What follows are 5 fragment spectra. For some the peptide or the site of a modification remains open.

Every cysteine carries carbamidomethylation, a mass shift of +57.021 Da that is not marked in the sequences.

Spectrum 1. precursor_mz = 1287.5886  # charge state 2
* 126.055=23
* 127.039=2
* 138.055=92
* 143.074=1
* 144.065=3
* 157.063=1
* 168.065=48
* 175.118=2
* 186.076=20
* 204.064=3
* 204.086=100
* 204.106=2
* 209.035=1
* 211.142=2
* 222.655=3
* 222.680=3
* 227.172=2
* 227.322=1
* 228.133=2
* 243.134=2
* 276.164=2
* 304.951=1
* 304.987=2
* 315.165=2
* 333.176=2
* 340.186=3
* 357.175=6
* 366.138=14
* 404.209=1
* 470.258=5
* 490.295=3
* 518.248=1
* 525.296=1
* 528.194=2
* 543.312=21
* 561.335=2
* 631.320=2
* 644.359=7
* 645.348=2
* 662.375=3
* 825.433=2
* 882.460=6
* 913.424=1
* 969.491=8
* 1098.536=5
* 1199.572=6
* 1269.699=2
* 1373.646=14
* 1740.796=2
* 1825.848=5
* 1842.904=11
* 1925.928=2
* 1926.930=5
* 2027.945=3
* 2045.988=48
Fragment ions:
- 175.118: y1
- 276.164: y2
- 490.295: y4
- 561.335: y5
- 662.375: y6
- 825.433: y7
- 882.460: y8
- 969.491: y9
- 1098.536: y10
- 1199.572: y11
- 1373.646: y13
- 243.134: b2
- 357.175: b3
- 470.258: b4
- 645.348: y6-NH3
- 138.055: oxonium HexNAc fragment
- 144.065: oxonium HexNAc fragment
- 168.065: oxonium HexNAc-2H2O
- 186.076: oxonium HexNAc-H2O
- 204.086: oxonium HexNAc
- 366.138: oxonium HexHexNAc
- 528.194: oxonium Hex2HexNAc
- 1842.904: Y0
- 2045.988: Y1
- 228.133: int(NL)
- 315.165: int(NLS)
Shortlist:
1. LEN(HexNAc2Hex2)LSSTESGYTATLTR as its M+1 isotope, 90%

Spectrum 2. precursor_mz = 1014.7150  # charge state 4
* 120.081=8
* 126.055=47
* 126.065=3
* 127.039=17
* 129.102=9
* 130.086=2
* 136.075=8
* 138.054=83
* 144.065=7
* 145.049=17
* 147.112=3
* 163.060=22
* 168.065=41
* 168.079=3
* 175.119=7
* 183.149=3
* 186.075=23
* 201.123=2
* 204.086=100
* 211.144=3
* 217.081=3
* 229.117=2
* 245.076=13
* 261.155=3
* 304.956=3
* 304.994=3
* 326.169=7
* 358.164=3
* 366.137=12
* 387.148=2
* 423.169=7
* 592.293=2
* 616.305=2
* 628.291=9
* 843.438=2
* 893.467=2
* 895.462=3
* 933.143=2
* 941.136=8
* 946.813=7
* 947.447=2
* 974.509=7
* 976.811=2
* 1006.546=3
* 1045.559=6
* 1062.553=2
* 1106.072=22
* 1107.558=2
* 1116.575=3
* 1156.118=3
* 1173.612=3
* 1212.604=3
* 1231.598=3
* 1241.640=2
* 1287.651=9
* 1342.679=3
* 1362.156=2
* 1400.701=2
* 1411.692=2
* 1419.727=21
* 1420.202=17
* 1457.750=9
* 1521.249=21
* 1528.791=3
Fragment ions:
- 175.119: y1
- 1116.575: y9
- 1231.598: y10
- 616.305: y10++
- 843.438: y14++
- 1062.553: y18++
- 1106.072: y19++
- 245.076: b2
- 358.164: b3
- 628.291: b6
- 217.081: a2
- 138.054: oxonium HexNAc fragment
- 144.065: oxonium HexNAc fragment
- 168.065: oxonium HexNAc-2H2O
- 186.075: oxonium HexNAc-H2O
- 204.086: oxonium HexNAc
- 366.137: oxonium HexHexNAc
- 946.813: Y0+++
- 1419.727: Y0++
- 1521.249: Y1++
- 201.123: int(LD-CO)
- 229.117: int(LD)
Shortlist:
1. DEIGN(HexNAc2Hex5)VSTSHLLILDDSVEMEIRPR as its M+1 isotope, 90%

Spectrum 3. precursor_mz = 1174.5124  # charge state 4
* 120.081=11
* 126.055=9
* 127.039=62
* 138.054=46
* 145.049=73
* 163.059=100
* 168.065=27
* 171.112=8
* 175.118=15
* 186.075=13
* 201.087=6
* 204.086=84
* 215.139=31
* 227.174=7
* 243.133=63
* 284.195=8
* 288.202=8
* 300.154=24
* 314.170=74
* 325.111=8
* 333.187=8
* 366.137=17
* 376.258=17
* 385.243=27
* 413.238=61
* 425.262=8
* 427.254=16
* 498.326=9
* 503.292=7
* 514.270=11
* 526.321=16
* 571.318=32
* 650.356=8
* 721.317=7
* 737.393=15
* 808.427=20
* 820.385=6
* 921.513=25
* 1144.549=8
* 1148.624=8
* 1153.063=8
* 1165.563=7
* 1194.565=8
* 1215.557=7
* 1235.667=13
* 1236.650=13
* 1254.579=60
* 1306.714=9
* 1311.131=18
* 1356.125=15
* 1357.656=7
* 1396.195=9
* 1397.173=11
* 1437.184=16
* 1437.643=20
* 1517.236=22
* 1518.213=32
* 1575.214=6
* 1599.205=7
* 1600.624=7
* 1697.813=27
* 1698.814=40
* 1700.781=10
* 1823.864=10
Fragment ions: no assignments
Shortlist: unassigned

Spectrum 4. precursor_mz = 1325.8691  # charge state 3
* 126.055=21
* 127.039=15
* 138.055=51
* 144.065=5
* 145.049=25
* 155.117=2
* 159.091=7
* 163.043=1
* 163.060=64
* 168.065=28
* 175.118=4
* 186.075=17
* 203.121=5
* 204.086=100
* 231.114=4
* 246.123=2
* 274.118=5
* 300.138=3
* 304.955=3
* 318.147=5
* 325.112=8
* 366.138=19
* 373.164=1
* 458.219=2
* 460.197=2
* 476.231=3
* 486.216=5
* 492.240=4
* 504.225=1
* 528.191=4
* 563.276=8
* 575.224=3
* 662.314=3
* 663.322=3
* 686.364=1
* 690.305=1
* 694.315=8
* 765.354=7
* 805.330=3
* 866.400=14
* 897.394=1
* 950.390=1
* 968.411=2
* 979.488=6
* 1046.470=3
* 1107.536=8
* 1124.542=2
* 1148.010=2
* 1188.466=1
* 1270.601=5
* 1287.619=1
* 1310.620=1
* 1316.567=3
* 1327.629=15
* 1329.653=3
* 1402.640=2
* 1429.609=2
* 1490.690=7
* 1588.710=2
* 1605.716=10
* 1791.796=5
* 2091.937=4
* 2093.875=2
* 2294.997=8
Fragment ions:
- 175.118: y1
- 246.123: y4++
- 663.322: y6
- 1124.542: y10
- 1287.619: y11
- 1402.640: y12
- 1588.710: y13
- 231.114: b2
- 318.147: b3
- 504.225: b4
- 690.305: b5
- 805.330: b6
- 968.411: b7
- 1188.466: b9
- 1429.609: b11
- 1107.536: y10-NH3
- 1270.601: y11-NH3
- 300.138: b3-H2O
- 486.216: b4-H2O
- 950.390: b7-H2O
- 203.121: a2
- 476.231: a4
- 138.055: oxonium HexNAc fragment
- 144.065: oxonium HexNAc fragment
- 168.065: oxonium HexNAc-2H2O
- 186.075: oxonium HexNAc-H2O
- 204.086: oxonium HexNAc
- 366.138: oxonium HexHexNAc
- 528.191: oxonium Hex2HexNAc
- 1046.470: Y0++
- 1148.010: Y1++
- 2091.937: Y0
- 2294.997: Y1
- 274.118: int(SW)
- 373.164: int(WW)
- 460.197: int(SWW)
- 575.224: int(SWWD)
- 159.091: immonium W
Shortlist:
1. VMSWWDYGYQITAMANR, glycosylated (about 1882 Da of glycan, composition uncertain), taking the precursor as the M+2 isotope peak, 90%

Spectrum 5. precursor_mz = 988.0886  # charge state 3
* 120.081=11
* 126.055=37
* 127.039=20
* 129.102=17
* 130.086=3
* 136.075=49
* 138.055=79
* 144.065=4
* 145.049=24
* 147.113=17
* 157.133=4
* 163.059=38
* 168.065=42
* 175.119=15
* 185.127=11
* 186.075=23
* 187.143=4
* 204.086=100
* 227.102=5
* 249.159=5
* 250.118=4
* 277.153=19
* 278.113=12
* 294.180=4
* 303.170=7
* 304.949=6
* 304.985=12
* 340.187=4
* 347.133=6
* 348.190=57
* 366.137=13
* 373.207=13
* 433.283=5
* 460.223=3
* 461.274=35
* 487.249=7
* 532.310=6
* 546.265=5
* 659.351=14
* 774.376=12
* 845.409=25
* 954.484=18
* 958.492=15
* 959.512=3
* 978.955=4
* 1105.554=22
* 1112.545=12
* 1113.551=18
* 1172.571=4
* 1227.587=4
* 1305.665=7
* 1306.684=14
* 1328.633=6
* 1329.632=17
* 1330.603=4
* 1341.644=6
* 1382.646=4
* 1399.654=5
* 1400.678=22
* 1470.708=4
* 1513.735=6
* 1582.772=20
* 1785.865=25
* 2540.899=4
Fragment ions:
- 175.119: y1
- 546.265: y4
- 659.351: y5
- 774.376: y6
- 845.409: y7
- 958.492: y8
- 1105.554: y9
- 1305.665: y11
- 278.113: b2
- 347.133: b3-H2O
- 460.223: b4-H2O
- 250.118: a2
- 138.055: oxonium HexNAc fragment
- 144.065: oxonium HexNAc fragment
- 168.065: oxonium HexNAc-2H2O
- 186.075: oxonium HexNAc-H2O
- 204.086: oxonium HexNAc
- 366.137: oxonium HexHexNAc
- 1582.772: Y0
- 1785.865: Y1
- 157.133: int(LA-CO)
- 185.127: int(LA)
- 348.190: int(SIF)
- 461.274: int(SIFL)
- 120.081: immonium F
- 136.075: immonium Y
Shortlist:
1. N(HexNAc2Hex6)YSIFLADINQER as its M+1 isotope, 90%

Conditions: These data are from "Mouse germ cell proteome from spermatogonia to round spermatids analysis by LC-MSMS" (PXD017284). The sample comes from Mus musculus. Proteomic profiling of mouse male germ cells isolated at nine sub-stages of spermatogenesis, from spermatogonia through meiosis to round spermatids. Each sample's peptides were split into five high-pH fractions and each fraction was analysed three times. The enzyme used for digestion was trypsin. How were the spectra acquired? On Q Exactive HF, using HCD.